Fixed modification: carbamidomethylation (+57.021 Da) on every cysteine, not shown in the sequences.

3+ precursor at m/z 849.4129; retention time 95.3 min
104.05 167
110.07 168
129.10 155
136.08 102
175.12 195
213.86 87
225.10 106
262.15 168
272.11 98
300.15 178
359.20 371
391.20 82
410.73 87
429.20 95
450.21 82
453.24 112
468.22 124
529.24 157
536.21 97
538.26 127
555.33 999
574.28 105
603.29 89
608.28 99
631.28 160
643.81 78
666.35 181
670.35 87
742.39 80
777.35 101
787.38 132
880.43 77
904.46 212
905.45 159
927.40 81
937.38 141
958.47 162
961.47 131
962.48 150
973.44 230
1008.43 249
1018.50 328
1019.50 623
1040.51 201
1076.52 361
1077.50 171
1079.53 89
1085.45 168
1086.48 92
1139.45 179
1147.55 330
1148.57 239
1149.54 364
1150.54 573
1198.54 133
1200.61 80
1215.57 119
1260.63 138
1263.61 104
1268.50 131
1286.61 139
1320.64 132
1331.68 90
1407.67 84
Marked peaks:
y8: 1019.50
y9: 1076.52
y10: 1147.55
b10: 973.44
y7: 904.46
y1: 175.12
y5: 666.35
internal-ADL: 300.15
imm(H): 110.07
y2: 262.15
y18^2: 958.47
b6: 631.28
b13: 1286.61
y11: 1260.63
b8: 787.38
y4: 538.26
b5: 468.22
b12: 1215.57
y10^2: 574.28
imm(Y): 136.08
b12^2: 608.28
internal-ADLE: 429.20
y12: 1331.68
a6: 603.29
b5-H2O: 450.21
y3: 391.20
b13^2: 643.81
y16^2: 880.43
Interpretation: SGVSHYGVADLEALAGDTHKFESR, probability 99%
Modifications: none | Precursor mass error: -1.1 ppm | Explained intensity: 41% | Cleavages seen: 15 of 23 | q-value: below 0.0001 | Protein: Peptidase S9 prolyl oligopeptidase catalytic domain-containing protein (DPMN_096337, A0A9D4R4M7) | Location: 522-545 | Neutral mass: 2545.217 Da | Order not shown by the fragments: S1-H5, G7-V8, A9-D10, L11-E12, T18-H19

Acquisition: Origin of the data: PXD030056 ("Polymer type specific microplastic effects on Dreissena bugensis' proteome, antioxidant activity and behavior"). The sample was taken from Dreissena rostriformis bugensis. Proteins were subjected to digestion with trypsin. Spectrometer: Q Exactive HF-X.